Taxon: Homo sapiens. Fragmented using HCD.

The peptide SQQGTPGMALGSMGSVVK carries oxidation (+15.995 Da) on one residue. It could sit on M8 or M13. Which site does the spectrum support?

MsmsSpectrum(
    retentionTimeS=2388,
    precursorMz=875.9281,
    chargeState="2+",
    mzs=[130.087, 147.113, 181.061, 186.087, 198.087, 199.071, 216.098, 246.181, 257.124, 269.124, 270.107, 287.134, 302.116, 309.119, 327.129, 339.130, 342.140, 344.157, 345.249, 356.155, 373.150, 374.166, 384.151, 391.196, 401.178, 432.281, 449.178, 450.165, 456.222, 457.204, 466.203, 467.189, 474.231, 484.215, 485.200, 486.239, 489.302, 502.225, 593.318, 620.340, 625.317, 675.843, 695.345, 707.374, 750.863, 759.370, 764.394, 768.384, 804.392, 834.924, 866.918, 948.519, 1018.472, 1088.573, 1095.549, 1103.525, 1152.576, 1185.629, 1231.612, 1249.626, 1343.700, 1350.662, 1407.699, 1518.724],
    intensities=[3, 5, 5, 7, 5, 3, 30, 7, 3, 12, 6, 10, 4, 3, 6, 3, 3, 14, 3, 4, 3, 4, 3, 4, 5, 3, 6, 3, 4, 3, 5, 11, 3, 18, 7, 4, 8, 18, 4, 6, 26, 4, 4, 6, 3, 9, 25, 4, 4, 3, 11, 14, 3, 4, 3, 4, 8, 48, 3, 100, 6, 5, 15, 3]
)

With the modification at M8, the peptide reads SQQGTPGM[Oxidation]ALGSMGSVVK. There is a fit between y7 at 707.374, y8 at 764.394 and y10 at 948.519 and M8, and none between y7 at 707.374, y8 at 764.394 and y10 at 948.519 and M13.

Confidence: 0.99
Peak annotations: 130.087 y1-NH3, 147.113 y1, 186.087 internal QG, 198.087 b2-H2O, 199.071 b2-NH3, 216.098 b2, 246.181 y2, 257.124 internal QQ, 269.124 internal QGT-H2O, 287.134 internal QGT, 302.116 internal PGM[Oxidation], 327.129 b3-NH3, 344.157 b3, 345.249 y3, 384.151 b4-NH3, 401.178 b4, 432.281 y4, 474.231 a5, 484.215 b5-H2O, 485.200 b5-NH3, 486.239 internal PGM[Oxidation]AL, 489.302 y5, 502.225 b5, 593.318 y13-CH4SO 2+, 620.340 y6, 625.317 y13 2+, 675.843 y14 2+, 695.345 y15-H2O 2+, 707.374 y7, 759.370 y16-H2O 2+, 764.394 y8, 768.384 y16 2+, 866.918 p-H2O 2+, 948.519 y10, 1088.573 y12-CH4SO, 1095.549 y11, 1152.576 y12, 1185.629 y13-CH4SO, 1231.612 y13-H2O, 1249.626 y13, 1343.700 y15-CH4SO, 1350.662 y14, 1407.699 y15, 1518.724 y16-NH3